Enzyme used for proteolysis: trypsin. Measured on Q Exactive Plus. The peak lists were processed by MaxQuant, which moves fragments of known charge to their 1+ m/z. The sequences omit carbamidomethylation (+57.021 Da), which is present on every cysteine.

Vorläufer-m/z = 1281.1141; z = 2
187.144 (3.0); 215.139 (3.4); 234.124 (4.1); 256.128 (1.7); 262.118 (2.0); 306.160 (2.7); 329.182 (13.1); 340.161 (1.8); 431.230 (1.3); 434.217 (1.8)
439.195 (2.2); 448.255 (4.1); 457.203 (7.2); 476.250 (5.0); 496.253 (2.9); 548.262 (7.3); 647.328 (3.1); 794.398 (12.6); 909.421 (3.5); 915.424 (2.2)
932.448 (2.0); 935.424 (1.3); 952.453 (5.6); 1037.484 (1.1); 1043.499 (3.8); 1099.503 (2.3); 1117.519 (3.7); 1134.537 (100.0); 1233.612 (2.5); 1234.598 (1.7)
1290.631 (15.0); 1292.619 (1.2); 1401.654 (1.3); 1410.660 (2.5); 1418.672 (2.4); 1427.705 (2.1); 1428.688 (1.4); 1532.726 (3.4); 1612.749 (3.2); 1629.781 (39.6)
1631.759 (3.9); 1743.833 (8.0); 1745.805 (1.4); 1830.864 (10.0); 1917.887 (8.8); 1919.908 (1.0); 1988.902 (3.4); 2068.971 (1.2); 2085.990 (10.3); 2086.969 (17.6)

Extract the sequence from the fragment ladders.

In neutral form, the 2+ precursor at m/z 1281.1141 has a mass of 2560.214 Da.

Starting from water plus a proton (19.018), the y series reads from the C-terminus:
y2 306.160: +287.142 = a gap that may be M + R, or T + W (this step gives no order)
y3 434.217: +128.057 = Q
y4 548.262: +114.045 = N
y5 647.328: +99.066 = V
y6 794.398: +147.070 = F
y7 909.421: +115.023 = D
y8 1037.484: +128.063 = Q
y9 1134.537: +97.053 = P
y10 1233.612: +99.075 = V
y11 1290.631: +57.019 = G
y12 1418.672: +128.041 = Q
y13 1532.726: +114.054 = N
y14 1629.781: +97.055 = P
y15 1743.833: +114.052 = N
y16 1830.864: +87.031 = S
y17 1917.887: +87.023 = S
y19 2085.990: +168.103 = a gap that may be A + P (this step gives no order)
Final y -> MH+: 475.23 = an unresolved gap

b fragments, read from the N-terminus, starting with one proton (1.007):
b2 215.139: +214.132 = a gap that may be L/I + T (this step gives no order)
b3 329.182: +114.043 = N
b4 476.250: +147.068 = F
b(n) 932.448: +456.198 = an unresolved gap
b(n) 1427.705: +495.257 = an unresolved gap

Result: {214.132}NF{168.103}SSNPNQGVPQDFVNQ{287.142}, incomplete where a mass is shown.

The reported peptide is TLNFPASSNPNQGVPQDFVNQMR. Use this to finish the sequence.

- TL: calculated 214.132, observed 214.132
- PA: calculated 168.090, observed 168.103
- MR: calculated 287.142, observed 287.142
The whole peptide comes to 2560.213 Da, against 2560.214 measured.

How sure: very high, 99%
Fragment annotation: 306.160 -> y2; 434.217 -> y3; 548.262 -> y4; 647.328 -> y5; 794.398 -> y6; 909.421 -> y7; 1037.484 -> y8; 1134.537 -> y9; 1233.612 -> y10; 1290.631 -> y11; 1418.672 -> y12; 1532.726 -> y13; 1629.781 -> y14; 1743.833 -> y15; 1830.864 -> y16; 1917.887 -> y17; 1988.902 -> y18; 2085.990 -> y19; 1043.499 -> y19(2+); 215.139 -> b2; 329.182 -> b3; 476.250 -> b4; 932.448 -> b9; 1427.705 -> b14; 1117.519 -> y9-NH3; 1401.654 -> y12-NH3; 1612.749 -> y14-NH3; 2068.971 -> y19-NH3; 915.424 -> b9-NH3; 1410.660 -> b14-NH3; 187.144 -> a2; 448.255 -> a4; 234.124 -> internal NF-CO; 256.128 -> internal PAS; 262.118 -> internal NF; 340.161 -> internal PNQ; 457.203 -> internal PASSN; 496.253 -> internal PNQGV